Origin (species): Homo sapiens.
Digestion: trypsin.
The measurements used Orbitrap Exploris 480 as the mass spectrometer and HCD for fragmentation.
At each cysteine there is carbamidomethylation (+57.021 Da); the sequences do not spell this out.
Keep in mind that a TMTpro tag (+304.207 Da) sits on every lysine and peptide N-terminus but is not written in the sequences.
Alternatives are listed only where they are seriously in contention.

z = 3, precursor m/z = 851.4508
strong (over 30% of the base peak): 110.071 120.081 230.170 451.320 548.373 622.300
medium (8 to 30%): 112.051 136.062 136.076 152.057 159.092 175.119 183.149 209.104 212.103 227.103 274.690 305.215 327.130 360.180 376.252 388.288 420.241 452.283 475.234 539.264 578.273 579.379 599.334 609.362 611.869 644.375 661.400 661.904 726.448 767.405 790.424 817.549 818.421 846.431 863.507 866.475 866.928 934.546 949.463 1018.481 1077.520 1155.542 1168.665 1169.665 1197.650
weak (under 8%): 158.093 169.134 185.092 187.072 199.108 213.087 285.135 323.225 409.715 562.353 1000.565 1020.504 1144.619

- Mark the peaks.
  451.320 = y(1)+ +K; 579.379 = y(2)+ +Q; 726.448 = y(3)+ +F; 863.507 = y(4)+ +H; 934.546 = y(5)+ +A; 420.241 = b(1)+ +D; 622.300 = b(3)+ +SD; 818.421 = b(5)+ +PV; 949.463 = b(6)+ +M; 1020.504 = b(7)+ +A; 1077.520 = b(8)+ +G; 562.353 = y(2)-NH3+; 790.424 = a(5)+; 110.071 = imm. H; 120.081 = imm. F; 305.215 = intact tag

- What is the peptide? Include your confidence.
  DSDPVMAGIGEEIAHFQK, 0.99

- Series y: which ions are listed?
  y1, y2, y3, y4 and y5.